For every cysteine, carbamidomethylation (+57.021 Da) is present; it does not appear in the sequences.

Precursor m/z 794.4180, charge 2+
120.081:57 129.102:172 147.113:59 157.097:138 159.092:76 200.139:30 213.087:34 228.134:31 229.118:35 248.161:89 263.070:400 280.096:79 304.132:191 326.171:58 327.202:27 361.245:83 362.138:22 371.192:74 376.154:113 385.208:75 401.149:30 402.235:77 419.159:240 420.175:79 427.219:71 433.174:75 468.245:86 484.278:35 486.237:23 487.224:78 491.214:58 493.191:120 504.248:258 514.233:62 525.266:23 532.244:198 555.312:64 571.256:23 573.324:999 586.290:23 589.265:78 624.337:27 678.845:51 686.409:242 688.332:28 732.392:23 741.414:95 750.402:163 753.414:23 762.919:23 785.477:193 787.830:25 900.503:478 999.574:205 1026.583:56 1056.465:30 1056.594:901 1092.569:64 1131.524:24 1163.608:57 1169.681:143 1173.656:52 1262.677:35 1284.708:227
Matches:
1) GVM[+15.9949]DLGVDVLPDLTK, probability 0.99
Monoisotopic mass: 1586.8226 Da
Precursor mass error: -0.7 ppm
Explained intensity: 80%
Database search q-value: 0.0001
Annotated peaks:
120.081 57 ?
129.102 172 a2
147.113 59 y1
157.097 138 b2
159.092 76 ?
200.139 30 ?
213.087 34 int. PD
228.134 31 ?
229.118 35 int. DL
248.161 89 y2
263.070 400 int. M[+15.9949]D
280.096 79 ?
304.132 191 b3
326.171 58 int. LPD
327.202 27 ?
361.245 83 y3
362.138 22 int. VM[+15.9949]D
371.192 74 int. GVDV
376.154 113 int. M[+15.9949]DL
385.208 75 int. DLGV
401.149 30 b4-H2O
402.235 77 ?
419.159 240 b4
420.175 79 ?
427.219 71 int. PDLT
433.174 75 int. M[+15.9949]DLG
468.245 86 b5-CH4SO
484.278 35 ?
486.237 23 ?
487.224 78 ?
491.214 58 ?
493.191 120 ?
504.248 258 a5
514.233 62 b5-H2O
525.266 23 b6-CH4SO
532.244 198 b5
555.312 64 y5-H2O
571.256 23 b6-H2O
573.324 999 y5
586.290 23 ?
589.265 78 b6
624.337 27 b7-CH4SO
678.845 51 ?
686.409 242 y6
688.332 28 b7
732.392 23 ?
741.414 95 ?
750.402 163 ?
753.414 23 ?
762.919 23 ?
785.477 193 y7
787.830 25 ?
900.503 478 y8
999.574 205 y9
1026.583 56 ?
1056.465 30 ?
1056.594 901 y10
1092.569 64 ?
1131.524 24 ?
1163.608 57 ?
1169.681 143 y11
1173.656 52 ?
1262.677 35 ?
1284.708 227 y12
Probable second peptide in the scan: QTWFATLPELPSAK [z=2] - 402.235: y4, 741.414: y7, 1026.583: y10, 1173.656: y11

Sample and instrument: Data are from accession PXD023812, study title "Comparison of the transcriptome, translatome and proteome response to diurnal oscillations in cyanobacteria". Organism of origin: Synechocystis sp. PCC 6803 substr. GT-I. Experimental condition: strain: PCC 6803 substrain GT-I; material: cells; medium: BG-11; setting: turbidostat photobioreactor, artificial day-night light regime, 7% CO2. The sample was digested using trypsin. Spectra from Q Exactive HF, fragmentation method HCD.